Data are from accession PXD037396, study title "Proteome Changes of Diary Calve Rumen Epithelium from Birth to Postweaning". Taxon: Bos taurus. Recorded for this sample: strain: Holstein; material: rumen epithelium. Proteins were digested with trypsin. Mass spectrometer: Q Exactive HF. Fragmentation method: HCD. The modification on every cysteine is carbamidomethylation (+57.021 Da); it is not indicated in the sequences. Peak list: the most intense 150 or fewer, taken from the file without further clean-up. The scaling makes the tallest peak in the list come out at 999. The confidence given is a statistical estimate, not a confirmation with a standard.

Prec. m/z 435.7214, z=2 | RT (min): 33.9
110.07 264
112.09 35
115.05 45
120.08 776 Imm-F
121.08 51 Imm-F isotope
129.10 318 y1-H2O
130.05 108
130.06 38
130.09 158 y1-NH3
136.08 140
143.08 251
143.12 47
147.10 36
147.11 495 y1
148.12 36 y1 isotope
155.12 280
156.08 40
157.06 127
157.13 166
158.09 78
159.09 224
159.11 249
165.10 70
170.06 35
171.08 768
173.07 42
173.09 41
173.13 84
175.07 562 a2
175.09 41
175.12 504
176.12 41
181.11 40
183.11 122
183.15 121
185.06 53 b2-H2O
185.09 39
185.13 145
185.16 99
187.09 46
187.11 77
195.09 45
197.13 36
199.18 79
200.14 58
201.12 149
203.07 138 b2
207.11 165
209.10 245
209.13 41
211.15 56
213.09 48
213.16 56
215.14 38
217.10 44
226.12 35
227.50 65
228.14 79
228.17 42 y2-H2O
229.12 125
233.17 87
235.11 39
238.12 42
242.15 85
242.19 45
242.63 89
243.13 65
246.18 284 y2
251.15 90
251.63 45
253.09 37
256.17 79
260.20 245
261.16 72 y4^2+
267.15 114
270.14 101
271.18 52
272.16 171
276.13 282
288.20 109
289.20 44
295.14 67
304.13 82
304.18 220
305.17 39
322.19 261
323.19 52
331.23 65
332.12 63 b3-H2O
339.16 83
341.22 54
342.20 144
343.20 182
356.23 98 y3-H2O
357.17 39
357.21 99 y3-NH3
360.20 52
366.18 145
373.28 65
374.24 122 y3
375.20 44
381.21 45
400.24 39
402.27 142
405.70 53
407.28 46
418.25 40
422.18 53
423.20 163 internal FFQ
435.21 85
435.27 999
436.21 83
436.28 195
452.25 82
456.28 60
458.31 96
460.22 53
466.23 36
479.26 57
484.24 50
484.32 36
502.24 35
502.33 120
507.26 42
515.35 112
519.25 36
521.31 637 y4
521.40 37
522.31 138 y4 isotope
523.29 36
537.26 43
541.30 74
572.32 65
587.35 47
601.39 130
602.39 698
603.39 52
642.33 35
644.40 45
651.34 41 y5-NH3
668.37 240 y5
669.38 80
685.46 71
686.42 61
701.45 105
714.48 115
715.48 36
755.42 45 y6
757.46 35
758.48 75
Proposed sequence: DSFFQVK (confident, 99%)
PTMs: none
Mass error: -0.1 ppm
Matched intensity: 25%
Cleavages seen: 6 of 6
Neutral mass: 869.428 Da
Residues whose order the peaks leave open: none